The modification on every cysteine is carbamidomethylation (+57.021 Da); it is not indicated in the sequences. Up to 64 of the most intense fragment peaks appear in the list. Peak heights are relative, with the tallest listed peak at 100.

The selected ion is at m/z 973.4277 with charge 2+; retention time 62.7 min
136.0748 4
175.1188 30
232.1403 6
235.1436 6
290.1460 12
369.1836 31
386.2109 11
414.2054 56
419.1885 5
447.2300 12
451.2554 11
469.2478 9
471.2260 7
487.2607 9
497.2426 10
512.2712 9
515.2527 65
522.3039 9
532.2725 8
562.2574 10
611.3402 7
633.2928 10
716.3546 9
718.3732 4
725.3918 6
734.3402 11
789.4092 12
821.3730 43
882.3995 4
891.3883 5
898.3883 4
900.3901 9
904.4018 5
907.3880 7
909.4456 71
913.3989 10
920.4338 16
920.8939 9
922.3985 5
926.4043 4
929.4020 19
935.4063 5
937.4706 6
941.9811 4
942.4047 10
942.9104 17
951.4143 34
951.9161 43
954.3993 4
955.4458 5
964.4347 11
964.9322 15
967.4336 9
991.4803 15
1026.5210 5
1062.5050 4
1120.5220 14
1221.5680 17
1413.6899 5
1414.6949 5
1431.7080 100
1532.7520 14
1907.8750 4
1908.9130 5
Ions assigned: y1+ +R (175.12), y2+ +D (290.15), y3+ +E (419.19), y4+ +L (532.27), y6+ +SV (718.37), y7+ +A (789.41), a2+ (235.14), precursor-H2O++ (964.43), Y immonium (136.07), precursor-H2O++ isotope (964.93)
Best hit: YVTYATFTGDASVLEDR with a potassium ion in place of a proton (+37.956 Da) (unlocalised)
Estimated probability: 0.40
Runners-up: none

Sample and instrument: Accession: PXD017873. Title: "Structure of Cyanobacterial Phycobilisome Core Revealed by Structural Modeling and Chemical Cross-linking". The sample analysed here came from Synechocystis sp. PCC 6803 substr. GT-S. Sample conditions: treatment: BS3 chemical cross-linking. The proteins underwent trypsin digestion. Analysis was carried out on Q Exactive HF.